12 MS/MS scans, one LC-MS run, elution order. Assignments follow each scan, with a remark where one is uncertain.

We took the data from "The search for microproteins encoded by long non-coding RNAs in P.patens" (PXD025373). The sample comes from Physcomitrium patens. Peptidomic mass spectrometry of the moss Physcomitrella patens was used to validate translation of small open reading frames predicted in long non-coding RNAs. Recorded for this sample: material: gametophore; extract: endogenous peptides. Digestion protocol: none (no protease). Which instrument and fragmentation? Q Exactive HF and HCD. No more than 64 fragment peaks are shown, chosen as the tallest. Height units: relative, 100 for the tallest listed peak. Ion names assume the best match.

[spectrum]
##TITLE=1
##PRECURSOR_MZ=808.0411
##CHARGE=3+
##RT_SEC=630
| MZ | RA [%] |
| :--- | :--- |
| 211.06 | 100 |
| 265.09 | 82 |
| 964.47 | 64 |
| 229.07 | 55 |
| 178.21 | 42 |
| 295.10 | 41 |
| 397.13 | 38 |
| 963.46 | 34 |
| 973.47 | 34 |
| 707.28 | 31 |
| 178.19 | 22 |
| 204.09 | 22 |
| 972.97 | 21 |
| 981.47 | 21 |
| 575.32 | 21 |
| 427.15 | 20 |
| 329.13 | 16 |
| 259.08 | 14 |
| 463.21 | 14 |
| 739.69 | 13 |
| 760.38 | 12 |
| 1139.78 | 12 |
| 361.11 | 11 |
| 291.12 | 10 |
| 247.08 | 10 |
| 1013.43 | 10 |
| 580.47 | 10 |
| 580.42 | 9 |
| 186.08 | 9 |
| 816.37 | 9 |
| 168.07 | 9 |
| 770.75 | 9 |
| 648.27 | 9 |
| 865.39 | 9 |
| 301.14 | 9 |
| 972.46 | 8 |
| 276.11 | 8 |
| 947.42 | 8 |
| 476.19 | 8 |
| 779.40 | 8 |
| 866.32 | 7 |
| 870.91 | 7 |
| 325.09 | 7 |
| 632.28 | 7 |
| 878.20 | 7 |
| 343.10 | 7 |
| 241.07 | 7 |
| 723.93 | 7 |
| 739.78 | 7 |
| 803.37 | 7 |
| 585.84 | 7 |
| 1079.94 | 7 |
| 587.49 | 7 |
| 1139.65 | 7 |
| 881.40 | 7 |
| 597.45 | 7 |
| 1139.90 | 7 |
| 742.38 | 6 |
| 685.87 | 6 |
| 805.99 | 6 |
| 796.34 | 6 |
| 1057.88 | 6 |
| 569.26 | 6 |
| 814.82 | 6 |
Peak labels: no assignments
Sequence: no reliable match

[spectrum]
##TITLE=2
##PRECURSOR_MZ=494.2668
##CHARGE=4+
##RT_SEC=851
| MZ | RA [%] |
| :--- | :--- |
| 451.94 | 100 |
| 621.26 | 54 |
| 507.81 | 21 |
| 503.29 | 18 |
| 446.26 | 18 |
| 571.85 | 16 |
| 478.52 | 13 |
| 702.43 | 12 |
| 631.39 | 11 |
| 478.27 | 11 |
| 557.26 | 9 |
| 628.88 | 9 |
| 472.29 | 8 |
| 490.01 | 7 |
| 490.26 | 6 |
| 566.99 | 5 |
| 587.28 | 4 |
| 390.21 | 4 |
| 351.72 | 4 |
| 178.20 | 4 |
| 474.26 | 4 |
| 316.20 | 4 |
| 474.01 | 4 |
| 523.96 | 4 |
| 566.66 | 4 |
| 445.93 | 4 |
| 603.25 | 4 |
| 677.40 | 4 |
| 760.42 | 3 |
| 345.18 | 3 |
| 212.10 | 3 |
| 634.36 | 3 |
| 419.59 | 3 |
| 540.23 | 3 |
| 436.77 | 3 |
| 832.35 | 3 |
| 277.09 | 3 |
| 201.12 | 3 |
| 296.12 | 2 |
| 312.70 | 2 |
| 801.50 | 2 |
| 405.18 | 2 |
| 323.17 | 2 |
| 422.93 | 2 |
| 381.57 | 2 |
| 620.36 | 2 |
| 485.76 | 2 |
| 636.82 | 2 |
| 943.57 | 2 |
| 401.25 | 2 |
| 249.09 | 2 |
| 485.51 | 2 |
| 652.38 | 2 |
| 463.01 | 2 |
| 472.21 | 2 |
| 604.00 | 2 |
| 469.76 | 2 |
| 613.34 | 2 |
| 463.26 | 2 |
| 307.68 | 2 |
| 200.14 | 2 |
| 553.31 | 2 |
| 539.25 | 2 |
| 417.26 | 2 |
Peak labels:
int. KA 200.14
int. PN 212.10
a2 249.09
b2 277.09
y5-NH3++ 307.68
y5++ 316.20
int. KTD 345.18
y6++ 351.72
y11+++ 381.57
y3 390.21
y7++ 401.25
b3 405.18
y12+++ 419.59
y8++ 436.77
y13+++ 451.94
b8-NH3++ 472.21
y9++ 472.29
prec-CH4SO++++ 478.27
prec-CH4SO++++ 13C 478.52
prec-NH3++++ 490.01
prec-NH3++++ 13C 490.26
y4 503.29
y10++ 507.81
y15+++ 523.96
int. PNKAAA 553.31
b5-CH4SO 557.26
y16+++ 566.66
y16+++ 13C 566.99
y11++ 571.85
b11++ 587.28
b5-H2O 603.25
y12-NH3++ 620.36
b5 621.26
y12++ 628.88
y5 631.39
b12++ 636.82
y13++ 677.40
y6 702.43
y7 801.50
b7 832.35
y9 943.57
Sequence: M[+15.9949]EKTDPNKAAAVAKLRQS 99%
Mods: oxidation on M1
Matched intensity: 84%
From protein: Uncharacterized protein (LOC112286755, A0A2K1K4M2)
Residues whose order the peaks leave open: M1-E2, T4-D5, R16-S18

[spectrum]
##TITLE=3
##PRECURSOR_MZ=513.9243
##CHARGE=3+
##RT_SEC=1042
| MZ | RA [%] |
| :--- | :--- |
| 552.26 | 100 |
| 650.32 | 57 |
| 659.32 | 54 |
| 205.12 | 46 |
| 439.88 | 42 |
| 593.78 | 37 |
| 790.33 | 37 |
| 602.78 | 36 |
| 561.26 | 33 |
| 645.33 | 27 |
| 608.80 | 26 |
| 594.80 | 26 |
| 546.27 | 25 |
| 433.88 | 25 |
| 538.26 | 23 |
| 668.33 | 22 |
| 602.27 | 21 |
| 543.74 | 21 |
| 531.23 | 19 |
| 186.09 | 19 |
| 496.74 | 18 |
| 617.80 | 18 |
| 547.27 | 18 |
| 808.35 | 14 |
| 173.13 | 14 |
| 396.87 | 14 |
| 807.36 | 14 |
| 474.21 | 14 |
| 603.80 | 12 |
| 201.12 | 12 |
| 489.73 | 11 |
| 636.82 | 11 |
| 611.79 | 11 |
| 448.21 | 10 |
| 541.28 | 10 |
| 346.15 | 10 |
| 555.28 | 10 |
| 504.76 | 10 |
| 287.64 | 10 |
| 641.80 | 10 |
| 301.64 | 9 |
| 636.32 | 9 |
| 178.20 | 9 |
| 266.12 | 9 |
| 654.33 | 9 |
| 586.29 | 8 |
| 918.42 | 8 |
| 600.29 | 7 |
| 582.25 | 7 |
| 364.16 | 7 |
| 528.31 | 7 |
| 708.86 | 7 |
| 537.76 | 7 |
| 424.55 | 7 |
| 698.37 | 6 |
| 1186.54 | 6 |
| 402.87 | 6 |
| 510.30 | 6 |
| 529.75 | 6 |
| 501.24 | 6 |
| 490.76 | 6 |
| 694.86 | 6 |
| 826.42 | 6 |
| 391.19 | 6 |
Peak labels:
int. TV-CO 173.13
int. QG 186.09
int. TV 201.12
y2 205.12
int. HQ 266.12
b6-H2O++ 301.64
b3-H2O 346.15
b3 364.16
b4-H2O 474.21
b5-H2O 531.23
b11-H2O++ 552.26
b11++ 561.26
b6-H2O 602.27
b12-H2O++ 608.80
b12++ 617.80
b13-H2O++ 659.32
b13++ 668.33
b14-H2O++ 708.86
b8-H2O 790.33
b8 808.35
b9-H2O 918.42
Sequence: EPHQGAGMKGQITVS 90%
Mods: none
Matched intensity: 45%
From protein: Plastocyanin (LOC112274486, A9RT82)
Residues whose order the peaks leave open: E1-H3, Q4-M8, K9-Q11, V14-S15

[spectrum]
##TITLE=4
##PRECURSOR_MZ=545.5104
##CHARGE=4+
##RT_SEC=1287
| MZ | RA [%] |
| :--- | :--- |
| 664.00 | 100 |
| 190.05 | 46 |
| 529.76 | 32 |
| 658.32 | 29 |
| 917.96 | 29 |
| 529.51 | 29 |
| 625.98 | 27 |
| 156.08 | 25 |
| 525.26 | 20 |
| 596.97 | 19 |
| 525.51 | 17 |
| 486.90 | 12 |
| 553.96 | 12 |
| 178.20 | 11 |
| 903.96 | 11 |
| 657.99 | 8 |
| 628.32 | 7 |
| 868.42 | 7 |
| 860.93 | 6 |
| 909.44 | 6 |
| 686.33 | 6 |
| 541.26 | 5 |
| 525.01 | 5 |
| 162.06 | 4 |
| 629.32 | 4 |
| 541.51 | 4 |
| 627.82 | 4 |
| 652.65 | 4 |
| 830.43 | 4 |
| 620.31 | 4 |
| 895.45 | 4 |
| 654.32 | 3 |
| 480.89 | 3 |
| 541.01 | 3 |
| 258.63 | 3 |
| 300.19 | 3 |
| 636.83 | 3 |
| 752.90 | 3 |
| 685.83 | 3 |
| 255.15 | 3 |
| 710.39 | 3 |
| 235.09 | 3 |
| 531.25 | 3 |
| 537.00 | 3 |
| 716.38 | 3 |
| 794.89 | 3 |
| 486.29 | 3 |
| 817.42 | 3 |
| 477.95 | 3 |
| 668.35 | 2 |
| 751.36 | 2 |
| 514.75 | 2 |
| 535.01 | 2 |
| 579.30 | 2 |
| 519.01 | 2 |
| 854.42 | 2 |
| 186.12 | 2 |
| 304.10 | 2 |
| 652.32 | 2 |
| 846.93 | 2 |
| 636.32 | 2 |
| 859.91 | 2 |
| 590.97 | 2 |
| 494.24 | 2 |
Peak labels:
y1 156.08
a1 162.06
b1 190.05
y2 255.15
b2 304.10
prec-CH4SO++++ 529.51
prec-CH4SO++++ 13C 529.76
y4 531.25
prec-H2O++++ 541.01
prec-NH3++++ 541.26
prec-NH3++++ 13C 541.51
y14+++ 553.96
y15+++ 596.97
y16+++ 625.98
y17+++ 664.00
y14++ 830.43
Sequence: [+42.0106]-M[+15.9949]NSEGLQKRSRDTSEFVH 90%
Mods: acetylation on the N-terminus and oxidation on M1
Matched intensity: 54%
From protein: Mitochondrial tryptophan rich sensory protein 1 (TspO1, A5X6F4)
Residues whose order the peaks leave open: G5-S14, E15-F16

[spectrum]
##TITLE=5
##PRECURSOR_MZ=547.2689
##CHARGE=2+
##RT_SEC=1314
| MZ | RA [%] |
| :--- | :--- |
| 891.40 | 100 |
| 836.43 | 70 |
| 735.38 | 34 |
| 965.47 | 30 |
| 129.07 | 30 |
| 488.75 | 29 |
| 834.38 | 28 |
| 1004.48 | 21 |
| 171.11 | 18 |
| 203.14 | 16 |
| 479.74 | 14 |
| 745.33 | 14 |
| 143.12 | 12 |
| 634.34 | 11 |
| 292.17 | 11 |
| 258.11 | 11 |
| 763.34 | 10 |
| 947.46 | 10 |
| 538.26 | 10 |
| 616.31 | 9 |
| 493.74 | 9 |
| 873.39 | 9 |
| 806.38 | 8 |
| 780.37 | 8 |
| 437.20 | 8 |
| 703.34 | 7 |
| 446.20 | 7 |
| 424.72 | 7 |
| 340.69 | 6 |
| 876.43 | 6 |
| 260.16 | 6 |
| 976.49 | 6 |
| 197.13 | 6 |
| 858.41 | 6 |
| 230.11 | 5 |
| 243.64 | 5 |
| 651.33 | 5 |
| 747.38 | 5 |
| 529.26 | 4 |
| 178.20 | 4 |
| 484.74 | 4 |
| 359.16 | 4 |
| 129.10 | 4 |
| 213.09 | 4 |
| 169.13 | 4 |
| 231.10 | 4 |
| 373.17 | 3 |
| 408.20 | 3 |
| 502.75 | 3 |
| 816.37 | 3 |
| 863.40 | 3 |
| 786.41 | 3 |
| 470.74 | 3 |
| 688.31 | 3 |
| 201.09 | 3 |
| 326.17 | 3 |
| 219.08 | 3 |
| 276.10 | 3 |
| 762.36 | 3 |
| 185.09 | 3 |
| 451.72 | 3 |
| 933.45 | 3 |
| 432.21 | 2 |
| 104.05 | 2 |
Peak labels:
Imm-M 104.05
b2 129.07
int. GL-CO 143.12
int. GL 171.11
int. AE 201.09
y2 203.14
int. ET-H2O 213.09
int. SM 219.08
a3 230.11
int. ET 231.10
b3 258.11
y3 260.16
int. SMG 276.10
b4 359.16
int. RSMG 432.21
b9-H2O++ 437.20
b9++ 446.20
b10-H2O++ 493.74
b10++ 502.75
prec-H2O++ 538.26
b6 616.31
y6 634.34
b7 703.34
y7 735.38
a8 806.38
b8-H2O 816.37
b8 834.38
y8 836.43
a9 863.40
b9-H2O 873.39
b9 891.40
y9-H2O 947.46
y9 965.47
a10 976.49
b10 1004.48
Sequence: GAETTRSMGLA 99%
Mods: none
Matched intensity: 74%
From protein: Photosystem I iron-sulfur center (psaC, Q6YXQ2)
Residues whose order the peaks leave open: G1-A2

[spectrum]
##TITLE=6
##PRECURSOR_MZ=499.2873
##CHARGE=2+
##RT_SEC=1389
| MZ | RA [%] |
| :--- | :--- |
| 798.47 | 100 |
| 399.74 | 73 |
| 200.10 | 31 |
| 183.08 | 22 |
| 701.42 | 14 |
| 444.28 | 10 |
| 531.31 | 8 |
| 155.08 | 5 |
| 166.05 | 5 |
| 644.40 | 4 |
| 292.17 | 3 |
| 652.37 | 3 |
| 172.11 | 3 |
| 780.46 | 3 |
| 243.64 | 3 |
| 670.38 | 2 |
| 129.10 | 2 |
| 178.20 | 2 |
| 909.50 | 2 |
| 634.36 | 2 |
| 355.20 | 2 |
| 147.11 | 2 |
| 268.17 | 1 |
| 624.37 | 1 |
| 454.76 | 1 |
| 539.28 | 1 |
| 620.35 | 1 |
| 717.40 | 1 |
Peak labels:
y1-H2O 129.10
y1 147.11
int. PG 155.08
a2 172.11
b2-NH3 183.08
b2 200.10
int. PGI 268.17
int. PGIS 355.20
y8++ 399.74
y4 444.28
y9-H2O++ 454.76
y5 531.31
int. PGISPS 539.28
y6 644.40
y7 701.42
y8-H2O 780.46
y8 798.47
y9-NH3 909.50
Sequence: AQPGISPSLK 99%
Mods: none
Matched intensity: 92%
From protein: Uncharacterized protein (LOC112282547, A9TK82)
Residues whose order the peaks leave open: A1-Q2, P7-L9

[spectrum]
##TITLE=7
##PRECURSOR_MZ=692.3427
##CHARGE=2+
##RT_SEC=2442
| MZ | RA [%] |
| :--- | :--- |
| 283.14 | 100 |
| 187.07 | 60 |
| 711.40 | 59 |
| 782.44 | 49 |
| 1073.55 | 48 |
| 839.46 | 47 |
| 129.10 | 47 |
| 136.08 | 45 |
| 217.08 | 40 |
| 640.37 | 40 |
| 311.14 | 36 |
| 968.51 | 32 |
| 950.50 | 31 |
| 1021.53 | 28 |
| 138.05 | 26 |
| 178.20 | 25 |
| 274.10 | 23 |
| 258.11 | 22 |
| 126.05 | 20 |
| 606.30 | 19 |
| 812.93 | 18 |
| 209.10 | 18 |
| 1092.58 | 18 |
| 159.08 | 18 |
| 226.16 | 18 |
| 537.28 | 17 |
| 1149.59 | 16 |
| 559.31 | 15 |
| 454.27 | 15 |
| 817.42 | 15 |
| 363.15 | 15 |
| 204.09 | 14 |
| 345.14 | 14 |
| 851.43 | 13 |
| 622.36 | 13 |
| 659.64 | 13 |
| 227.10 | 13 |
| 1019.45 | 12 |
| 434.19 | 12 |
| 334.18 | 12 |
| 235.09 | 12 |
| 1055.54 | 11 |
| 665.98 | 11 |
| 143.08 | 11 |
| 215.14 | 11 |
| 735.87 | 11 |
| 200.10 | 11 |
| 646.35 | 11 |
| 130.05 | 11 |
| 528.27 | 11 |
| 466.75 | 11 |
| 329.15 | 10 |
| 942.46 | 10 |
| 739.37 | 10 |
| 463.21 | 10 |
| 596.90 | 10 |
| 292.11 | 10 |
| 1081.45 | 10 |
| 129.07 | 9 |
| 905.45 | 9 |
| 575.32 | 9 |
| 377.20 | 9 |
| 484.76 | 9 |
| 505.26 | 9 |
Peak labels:
Imm-Y 136.08
int. AAG 200.10
y2-H2O 217.08
y2 235.09
int. AGE 258.11
y3-H2O 274.10
a2 283.14
y3 292.11
b2 311.14
int. AAGE 329.15
y4-H2O 345.14
y4 363.15
y5 434.19
int. PKDI 454.27
b8-H2O++ 466.75
y11-H2O++ 528.27
y11++ 537.28
int. PKDISV 640.37
b7 851.43
b8 950.50
b9 1021.53
y11-H2O 1055.54
y11 1073.55
b10 1092.58
b11 1149.59
Sequence: FYPKDISVAAGES 98%
Mods: none
Matched intensity: 45%
From protein: Plastocyanin, chloroplastic (PETE, Q9SXW9)
Residues whose order the peaks leave open: F1-Y2, P3-S7, E12-S13

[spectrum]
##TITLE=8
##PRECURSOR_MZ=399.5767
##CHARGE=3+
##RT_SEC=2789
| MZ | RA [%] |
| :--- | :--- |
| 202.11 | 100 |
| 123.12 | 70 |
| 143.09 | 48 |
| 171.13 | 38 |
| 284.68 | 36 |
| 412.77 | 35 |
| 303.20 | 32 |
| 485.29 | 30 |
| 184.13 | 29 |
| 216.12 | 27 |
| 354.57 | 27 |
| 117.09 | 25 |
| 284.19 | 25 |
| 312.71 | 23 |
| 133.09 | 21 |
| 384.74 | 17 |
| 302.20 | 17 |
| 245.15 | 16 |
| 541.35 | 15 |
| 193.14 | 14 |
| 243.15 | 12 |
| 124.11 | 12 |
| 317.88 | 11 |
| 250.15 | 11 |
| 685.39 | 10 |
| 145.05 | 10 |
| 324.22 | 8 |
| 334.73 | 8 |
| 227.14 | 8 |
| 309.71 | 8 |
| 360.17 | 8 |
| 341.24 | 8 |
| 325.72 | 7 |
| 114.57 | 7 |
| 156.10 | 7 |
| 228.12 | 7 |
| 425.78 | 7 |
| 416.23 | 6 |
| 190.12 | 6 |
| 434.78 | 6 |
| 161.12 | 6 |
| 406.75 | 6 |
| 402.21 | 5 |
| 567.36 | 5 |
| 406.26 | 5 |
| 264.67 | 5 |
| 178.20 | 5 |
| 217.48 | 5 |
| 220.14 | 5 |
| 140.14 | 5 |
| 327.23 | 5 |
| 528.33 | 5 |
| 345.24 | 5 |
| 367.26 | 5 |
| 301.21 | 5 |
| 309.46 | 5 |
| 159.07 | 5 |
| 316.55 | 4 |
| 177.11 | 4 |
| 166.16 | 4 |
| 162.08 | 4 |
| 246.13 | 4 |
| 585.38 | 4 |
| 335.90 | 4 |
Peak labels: no assignments
Sequence: unidentified

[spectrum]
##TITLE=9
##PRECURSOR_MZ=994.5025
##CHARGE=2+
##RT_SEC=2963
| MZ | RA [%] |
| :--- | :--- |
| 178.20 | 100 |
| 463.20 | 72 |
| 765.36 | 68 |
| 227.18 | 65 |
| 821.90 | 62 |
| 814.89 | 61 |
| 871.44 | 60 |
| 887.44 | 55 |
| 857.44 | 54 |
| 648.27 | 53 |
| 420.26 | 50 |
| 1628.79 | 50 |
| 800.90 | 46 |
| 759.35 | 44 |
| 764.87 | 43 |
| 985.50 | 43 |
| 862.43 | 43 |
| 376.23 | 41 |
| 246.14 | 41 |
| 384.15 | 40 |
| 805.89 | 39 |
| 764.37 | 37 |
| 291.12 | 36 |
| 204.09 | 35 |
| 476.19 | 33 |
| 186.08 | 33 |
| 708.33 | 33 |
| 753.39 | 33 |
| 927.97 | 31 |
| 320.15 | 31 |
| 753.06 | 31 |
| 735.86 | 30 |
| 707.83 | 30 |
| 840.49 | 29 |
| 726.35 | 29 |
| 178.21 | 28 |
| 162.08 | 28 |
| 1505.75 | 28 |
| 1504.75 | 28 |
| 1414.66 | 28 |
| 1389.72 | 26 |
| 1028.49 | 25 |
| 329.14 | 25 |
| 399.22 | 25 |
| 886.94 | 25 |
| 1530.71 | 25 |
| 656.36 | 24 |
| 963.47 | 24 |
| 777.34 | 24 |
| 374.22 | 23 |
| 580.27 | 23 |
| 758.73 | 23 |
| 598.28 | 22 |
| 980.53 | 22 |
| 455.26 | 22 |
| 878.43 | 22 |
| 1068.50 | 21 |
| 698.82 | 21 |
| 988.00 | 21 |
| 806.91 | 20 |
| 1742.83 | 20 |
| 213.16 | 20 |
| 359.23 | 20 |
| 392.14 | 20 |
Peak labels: no assignments
Sequence: no reliable match
Several fragments fit a peptide of similar m/z: LTGPGGDGASTTAKEADVLLN [z=2] - y2 246.14, y3 359.23, b7 598.28, b9 726.35, y14 1389.72, y15 1504.75, b18 1628.79

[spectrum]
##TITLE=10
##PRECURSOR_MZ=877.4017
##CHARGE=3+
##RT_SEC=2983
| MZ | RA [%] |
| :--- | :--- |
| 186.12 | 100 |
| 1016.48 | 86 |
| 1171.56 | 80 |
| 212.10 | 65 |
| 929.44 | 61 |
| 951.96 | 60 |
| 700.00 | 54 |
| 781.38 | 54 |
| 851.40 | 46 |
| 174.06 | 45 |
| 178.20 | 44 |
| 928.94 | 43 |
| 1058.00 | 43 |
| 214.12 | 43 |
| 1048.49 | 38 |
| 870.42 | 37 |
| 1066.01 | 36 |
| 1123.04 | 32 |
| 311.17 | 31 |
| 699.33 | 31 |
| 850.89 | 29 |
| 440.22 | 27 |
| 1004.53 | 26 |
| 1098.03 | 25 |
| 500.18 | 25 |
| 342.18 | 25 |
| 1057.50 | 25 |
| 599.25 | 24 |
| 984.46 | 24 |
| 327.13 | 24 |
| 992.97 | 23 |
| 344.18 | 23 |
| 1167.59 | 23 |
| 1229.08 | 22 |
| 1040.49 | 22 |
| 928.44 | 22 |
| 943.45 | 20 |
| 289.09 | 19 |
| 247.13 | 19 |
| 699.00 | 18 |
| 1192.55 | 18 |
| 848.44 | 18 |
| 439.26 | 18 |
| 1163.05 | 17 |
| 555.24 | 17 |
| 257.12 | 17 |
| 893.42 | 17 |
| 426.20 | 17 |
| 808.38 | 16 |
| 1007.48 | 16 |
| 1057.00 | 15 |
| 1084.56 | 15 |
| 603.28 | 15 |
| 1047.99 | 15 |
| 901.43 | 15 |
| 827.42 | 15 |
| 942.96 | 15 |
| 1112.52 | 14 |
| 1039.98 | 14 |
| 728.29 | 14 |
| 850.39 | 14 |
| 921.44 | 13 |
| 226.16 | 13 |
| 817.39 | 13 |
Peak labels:
b1 174.06
y2 247.13
b2 289.09
int. PNV 311.17
int. DPN 327.13
int. DPNV 426.20
int. PNVE 440.22
b4 500.18
b5 599.25
int. PNVEY 603.28
b6 728.29
y22+++ 781.38
y8 848.44
y17++ 870.42
y18-H2O++ 942.96
y18-NH3++ 943.45
y18++ 951.96
y10 1004.53
y19-H2O++ 1007.48
y19++ 1016.48
y20-NH3++ 1057.50
y20-NH3++ 13C 1058.00
y20++ 1066.01
y21++ 1123.04
y22-NH3++ 1163.05
y11 1167.59
y22++ 1171.56
b22++ 1192.55
y23++ 1229.08
Sequence: [+42.0106]-MDPNVEYSGEGNKYGVAKSVTDVE 90%
Mods: acetylation on the N-terminus
Matched intensity: 48%
From protein: Uncharacterized protein (LOC112289049, A0A2K1JTI2)
Residues whose order the peaks leave open: S8-K13, G15-V16, A17-D22, V23-E24

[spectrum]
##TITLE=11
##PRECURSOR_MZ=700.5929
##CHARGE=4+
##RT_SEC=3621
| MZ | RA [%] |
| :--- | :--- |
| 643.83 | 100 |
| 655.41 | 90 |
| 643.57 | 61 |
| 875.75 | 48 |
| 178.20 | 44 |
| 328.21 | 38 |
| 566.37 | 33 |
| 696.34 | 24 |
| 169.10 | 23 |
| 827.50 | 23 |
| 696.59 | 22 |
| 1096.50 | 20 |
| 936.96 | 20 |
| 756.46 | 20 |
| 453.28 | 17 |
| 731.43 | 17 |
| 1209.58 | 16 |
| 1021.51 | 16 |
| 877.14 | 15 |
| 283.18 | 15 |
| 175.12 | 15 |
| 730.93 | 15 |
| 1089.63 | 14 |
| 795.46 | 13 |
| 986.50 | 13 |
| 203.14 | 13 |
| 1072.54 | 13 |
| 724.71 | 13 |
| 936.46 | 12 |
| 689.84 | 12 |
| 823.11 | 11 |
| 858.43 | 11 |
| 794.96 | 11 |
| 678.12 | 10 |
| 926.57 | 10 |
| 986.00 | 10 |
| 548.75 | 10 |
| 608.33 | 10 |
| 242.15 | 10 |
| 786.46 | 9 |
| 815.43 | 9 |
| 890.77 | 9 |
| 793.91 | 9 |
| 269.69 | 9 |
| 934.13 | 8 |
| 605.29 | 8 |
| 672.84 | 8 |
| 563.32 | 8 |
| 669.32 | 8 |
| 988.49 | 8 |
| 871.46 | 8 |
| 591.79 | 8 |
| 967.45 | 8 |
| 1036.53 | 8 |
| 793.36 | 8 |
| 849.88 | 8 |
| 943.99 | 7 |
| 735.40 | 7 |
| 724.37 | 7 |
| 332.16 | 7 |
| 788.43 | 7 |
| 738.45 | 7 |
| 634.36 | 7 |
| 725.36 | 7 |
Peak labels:
y1 175.12
y10++ 608.33
y21++++ 643.57
y21++++ 13C 643.83
y11++ 672.84
prec-NH3++++ 696.34
prec-NH3++++ 13C 696.59
y18+++ 724.37
y18+++ 13C 724.71
y13++ 793.91
b14++ 849.88
y14++ 858.43
b22+++ 875.75
Sequence: [+42.0106]-ADERDREVAELEENVREVTINDR 90%
Mods: acetylation on the N-terminus
Matched intensity: 31%
From protein: Water stress and hypersensitive response domain-containing protein (LOC112276081, A9S5H6)
Residues whose order the peaks leave open: A1-D2, E3-D5, R6-A9, L11-E12, V15-D22

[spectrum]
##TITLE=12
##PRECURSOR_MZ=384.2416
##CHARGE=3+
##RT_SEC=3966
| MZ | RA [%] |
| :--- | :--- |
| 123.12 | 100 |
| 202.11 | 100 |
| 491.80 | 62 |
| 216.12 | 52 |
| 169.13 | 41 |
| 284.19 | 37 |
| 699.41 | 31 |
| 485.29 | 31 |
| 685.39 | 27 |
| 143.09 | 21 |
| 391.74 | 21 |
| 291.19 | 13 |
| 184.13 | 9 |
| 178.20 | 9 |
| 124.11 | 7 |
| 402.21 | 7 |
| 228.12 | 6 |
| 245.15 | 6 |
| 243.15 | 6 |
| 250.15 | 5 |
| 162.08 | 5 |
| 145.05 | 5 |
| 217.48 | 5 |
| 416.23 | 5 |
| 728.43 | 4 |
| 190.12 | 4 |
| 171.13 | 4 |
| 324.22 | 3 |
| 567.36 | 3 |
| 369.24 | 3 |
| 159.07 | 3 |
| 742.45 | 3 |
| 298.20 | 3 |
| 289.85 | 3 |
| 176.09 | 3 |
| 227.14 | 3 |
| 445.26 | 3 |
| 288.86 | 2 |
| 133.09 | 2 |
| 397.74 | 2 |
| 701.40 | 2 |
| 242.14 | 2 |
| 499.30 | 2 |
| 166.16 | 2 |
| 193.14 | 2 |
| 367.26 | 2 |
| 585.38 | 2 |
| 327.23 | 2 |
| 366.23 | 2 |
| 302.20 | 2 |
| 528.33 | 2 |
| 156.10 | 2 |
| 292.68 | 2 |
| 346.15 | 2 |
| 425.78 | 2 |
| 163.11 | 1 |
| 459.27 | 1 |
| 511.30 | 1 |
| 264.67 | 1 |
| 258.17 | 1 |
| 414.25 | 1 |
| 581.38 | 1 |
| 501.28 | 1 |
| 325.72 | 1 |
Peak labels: no assignments
Sequence: none found